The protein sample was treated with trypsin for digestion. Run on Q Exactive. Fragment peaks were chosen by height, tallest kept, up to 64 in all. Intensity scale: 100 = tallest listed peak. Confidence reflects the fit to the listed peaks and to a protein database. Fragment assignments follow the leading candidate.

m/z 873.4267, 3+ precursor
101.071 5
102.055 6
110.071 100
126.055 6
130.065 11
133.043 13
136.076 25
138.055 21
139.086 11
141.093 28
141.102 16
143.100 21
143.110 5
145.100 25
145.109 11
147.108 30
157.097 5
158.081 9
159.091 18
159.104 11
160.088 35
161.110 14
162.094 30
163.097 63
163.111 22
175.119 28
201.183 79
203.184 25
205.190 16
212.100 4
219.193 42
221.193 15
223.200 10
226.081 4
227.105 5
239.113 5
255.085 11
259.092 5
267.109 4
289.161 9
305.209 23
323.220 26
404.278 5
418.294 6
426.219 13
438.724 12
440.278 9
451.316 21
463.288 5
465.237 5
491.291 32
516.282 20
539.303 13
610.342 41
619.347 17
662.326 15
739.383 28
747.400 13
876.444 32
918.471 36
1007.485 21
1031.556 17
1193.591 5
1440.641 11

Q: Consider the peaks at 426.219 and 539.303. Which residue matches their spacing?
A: They sit 113.084 apart, and that matches leucine or isoleucine (L/I) (residue mass 113.084).

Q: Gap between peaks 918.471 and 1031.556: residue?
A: Here the gap is 113.085, a match for leucine or isoleucine (L/I) with its residue mass of 113.084.

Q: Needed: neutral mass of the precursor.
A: Neutral mass = 3 × (m/z − 1.00728) = 2617.258 Da.

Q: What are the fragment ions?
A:
175.119	y1+ +R
289.161	y2+ +N
426.219	y3+ +H
539.303	y4+ +L
610.342	y5+ +A
739.383	y6+ +E
876.444	y7+ +H
438.724	y7++
1007.485	y8+ +M
1193.591	y10+ +SV
1440.641	y12+ +SC(+57.02)
491.291	b1+ +(+304.21)-W
619.347	b2+ +Q
747.400	b3+ +Q
918.471	b5+ +GN
1031.556	b6+ +I
101.071	imm(Q)
102.055	imm(E)
110.071	imm(H)
133.043	imm(C(cam))
159.091	imm(W)

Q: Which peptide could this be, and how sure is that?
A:
1. (+304.21)-WQQGNIFSC(+57.02)SVMHEALHNR	almost certain, 99%

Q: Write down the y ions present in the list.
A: y1, y2, y3, y4, y5, y6, y7, y8, y10 and y12.

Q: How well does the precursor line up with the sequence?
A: Calculation gives m/z 873.4268, hence an error of -0.1 ppm.

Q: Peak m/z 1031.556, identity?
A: The peak at m/z 1031.556 is assigned to b6+, which represents the first 6 residues (WQQGNI), charge 1+.